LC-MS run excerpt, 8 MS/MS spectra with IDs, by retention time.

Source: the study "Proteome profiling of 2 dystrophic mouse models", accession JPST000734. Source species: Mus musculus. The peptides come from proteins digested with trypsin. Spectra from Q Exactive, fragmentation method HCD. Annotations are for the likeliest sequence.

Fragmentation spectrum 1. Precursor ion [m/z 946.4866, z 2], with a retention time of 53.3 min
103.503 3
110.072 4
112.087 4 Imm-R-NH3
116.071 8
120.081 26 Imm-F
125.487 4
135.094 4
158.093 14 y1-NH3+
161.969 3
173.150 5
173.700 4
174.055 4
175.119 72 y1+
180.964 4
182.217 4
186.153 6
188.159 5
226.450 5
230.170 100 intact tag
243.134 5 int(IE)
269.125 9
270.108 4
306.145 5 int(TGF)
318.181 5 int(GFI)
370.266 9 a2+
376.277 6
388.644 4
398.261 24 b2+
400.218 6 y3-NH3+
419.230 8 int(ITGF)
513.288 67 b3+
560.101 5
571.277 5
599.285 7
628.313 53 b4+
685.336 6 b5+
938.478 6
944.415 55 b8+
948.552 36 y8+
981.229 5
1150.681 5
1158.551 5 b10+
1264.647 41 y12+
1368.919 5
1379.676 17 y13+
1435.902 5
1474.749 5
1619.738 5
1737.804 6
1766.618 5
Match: [TMT6plex]-PADDGGSDITGFIIER
Confidence: 0.90
Cleavages seen: 7 of 15 | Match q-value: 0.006 | Stretches of unproven order: P1-A2, G6-D8, I9-T10, G11-E15

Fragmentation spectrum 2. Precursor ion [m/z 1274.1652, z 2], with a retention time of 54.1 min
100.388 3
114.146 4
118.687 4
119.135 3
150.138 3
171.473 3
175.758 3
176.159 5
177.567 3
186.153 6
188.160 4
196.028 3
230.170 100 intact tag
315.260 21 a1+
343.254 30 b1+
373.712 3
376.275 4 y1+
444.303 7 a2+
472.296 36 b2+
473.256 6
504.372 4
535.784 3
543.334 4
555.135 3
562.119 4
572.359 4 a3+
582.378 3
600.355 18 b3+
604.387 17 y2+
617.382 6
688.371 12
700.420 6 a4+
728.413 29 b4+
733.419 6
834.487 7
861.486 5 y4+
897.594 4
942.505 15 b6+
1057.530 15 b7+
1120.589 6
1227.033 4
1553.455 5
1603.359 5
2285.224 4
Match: [TMT6plex]-LEQQVDDLEGSLEQEK[Succinyl]K[TMT6plex] via the M+1 peak
Confidence: 0.90
Cleavages seen: 9 of 16 | Stretches of unproven order: V5-D6, L8-E13, Q14-E15

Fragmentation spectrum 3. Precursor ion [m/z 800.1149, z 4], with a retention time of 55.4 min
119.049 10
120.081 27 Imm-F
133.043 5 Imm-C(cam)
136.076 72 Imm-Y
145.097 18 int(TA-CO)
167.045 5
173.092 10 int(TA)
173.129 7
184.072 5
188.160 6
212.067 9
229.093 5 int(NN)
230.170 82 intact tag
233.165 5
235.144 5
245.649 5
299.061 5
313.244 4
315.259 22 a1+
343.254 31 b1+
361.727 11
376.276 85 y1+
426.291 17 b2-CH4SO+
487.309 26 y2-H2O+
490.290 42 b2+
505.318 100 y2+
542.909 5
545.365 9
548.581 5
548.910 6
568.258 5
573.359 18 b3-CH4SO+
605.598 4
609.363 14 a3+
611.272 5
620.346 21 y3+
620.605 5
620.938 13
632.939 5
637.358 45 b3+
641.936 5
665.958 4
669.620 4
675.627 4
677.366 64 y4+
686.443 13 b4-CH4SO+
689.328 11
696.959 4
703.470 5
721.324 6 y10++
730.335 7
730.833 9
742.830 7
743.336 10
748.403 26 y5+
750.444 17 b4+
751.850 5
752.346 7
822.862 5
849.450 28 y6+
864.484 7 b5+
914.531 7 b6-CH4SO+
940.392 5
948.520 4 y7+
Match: [TMT6plex]-IM[Oxidation]FINNC[Carbamidomethyl]SLTDDSEYYVTAGDEK[TMT6plex] + a calcium ion in place of two protons (+37.947 Da) (site open)
Confidence: 0.90

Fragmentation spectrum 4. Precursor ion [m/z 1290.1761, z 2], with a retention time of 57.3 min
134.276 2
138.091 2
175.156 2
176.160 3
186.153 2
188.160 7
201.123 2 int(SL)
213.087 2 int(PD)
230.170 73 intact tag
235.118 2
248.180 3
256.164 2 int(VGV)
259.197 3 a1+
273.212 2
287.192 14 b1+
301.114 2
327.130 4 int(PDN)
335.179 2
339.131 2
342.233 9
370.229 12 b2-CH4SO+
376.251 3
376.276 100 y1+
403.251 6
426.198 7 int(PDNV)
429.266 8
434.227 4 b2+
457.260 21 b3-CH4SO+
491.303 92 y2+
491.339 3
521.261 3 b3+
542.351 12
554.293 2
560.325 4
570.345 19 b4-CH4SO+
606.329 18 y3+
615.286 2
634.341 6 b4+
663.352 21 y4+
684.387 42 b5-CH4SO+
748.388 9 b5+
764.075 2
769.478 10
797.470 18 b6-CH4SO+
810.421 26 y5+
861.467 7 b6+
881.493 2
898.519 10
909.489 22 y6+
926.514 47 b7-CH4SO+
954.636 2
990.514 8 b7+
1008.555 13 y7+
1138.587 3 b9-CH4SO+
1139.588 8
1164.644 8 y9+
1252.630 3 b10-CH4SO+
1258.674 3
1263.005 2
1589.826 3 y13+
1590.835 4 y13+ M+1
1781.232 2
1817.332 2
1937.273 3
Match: [TMT6plex]-GM[Oxidation]SLNLEPDNVGVVVFGN[Deamidated]DK[TMT6plex]
Confidence: 0.99
Cleavages seen: 15 of 19 | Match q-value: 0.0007 | Stretches of unproven order: P8-V11, G12-V13

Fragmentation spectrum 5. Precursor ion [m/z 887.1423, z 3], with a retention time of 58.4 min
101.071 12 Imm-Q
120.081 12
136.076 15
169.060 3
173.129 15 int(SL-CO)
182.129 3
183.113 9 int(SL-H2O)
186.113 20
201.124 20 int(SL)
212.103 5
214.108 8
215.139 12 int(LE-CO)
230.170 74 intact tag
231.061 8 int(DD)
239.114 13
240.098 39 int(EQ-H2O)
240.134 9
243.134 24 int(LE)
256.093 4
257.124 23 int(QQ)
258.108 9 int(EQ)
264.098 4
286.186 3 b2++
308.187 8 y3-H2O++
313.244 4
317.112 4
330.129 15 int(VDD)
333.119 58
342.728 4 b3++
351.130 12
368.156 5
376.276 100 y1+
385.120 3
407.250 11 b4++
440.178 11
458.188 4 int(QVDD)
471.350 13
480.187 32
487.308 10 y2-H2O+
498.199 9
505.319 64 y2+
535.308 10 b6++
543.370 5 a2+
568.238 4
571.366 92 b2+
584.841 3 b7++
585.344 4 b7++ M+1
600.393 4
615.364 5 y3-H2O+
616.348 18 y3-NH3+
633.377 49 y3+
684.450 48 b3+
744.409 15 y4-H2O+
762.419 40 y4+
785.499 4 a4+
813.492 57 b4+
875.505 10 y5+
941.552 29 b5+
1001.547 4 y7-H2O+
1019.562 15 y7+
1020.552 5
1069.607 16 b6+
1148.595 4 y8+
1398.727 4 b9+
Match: [TMT6plex]-IK[Succinyl]LEQQVDDLEGSLEQEK[TMT6plex]
Confidence: 0.90
Cleavages seen: 14 of 17 | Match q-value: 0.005 | Stretches of unproven order: I1-K2, G12-S13

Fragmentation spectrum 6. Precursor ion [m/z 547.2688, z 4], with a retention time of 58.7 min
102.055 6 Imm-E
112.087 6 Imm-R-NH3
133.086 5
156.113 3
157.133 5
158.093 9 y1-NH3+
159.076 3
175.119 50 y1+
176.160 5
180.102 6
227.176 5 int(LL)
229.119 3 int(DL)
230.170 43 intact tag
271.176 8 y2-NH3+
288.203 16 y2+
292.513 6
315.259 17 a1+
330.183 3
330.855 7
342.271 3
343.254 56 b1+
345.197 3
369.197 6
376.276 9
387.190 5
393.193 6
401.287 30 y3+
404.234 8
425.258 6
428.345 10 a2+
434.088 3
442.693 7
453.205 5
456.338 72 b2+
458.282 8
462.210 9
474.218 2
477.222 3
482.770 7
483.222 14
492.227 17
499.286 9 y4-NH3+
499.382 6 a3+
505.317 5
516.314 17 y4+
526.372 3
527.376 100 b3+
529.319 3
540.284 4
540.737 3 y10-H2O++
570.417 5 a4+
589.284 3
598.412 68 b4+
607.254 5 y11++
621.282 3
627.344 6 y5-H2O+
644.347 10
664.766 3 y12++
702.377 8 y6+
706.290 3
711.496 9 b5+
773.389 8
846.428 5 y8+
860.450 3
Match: [TMT6plex]-LLAALM[Oxidation]DDDVGSGEDLLR with a calcium ion in place of two protons (+37.947 Da); the site is not settled
Confidence: 0.90

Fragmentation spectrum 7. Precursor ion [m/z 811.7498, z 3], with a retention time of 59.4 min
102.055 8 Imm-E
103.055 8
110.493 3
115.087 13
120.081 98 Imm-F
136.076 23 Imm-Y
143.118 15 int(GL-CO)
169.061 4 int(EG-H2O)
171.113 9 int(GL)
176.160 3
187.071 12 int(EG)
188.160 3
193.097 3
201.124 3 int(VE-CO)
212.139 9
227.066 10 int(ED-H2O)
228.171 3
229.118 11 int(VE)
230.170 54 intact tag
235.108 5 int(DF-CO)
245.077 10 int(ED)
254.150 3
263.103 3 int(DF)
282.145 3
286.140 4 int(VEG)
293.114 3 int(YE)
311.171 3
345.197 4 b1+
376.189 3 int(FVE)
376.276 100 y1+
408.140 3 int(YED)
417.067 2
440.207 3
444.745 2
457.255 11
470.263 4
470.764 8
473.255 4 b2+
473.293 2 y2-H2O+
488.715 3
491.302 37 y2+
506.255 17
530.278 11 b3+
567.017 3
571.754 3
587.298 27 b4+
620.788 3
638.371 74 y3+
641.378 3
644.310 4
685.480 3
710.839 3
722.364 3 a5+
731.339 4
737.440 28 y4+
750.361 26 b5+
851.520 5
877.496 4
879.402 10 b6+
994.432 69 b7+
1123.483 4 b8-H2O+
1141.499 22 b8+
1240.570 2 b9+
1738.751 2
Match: [TMT6plex]-DQGGYEDFVEGLRVFDK[TMT6plex] via the M+1 peak
Confidence: 0.90
Cleavages seen: 13 of 16 | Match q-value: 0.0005 | Stretches of unproven order: E10-R13

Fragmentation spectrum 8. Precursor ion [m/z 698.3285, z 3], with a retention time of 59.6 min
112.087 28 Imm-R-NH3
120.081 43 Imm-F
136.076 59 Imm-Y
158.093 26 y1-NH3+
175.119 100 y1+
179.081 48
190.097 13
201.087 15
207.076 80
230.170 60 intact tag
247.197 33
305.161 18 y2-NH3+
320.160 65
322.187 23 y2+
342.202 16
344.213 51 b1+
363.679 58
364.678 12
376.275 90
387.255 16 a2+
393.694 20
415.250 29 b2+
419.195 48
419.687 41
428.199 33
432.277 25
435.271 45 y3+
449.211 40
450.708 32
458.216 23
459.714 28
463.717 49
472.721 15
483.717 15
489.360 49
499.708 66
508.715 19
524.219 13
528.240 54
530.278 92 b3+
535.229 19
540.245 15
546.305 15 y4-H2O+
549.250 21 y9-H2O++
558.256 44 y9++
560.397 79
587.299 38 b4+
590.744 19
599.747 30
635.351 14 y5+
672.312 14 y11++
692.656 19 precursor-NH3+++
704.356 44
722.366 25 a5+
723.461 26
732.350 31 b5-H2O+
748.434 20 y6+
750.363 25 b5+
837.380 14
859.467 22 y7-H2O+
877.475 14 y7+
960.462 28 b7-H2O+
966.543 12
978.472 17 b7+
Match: [TMT6plex]-NADGYIDAEELAEIFR with a calcium ion in place of two protons (+37.947 Da) (unlocalised)
Confidence: 0.90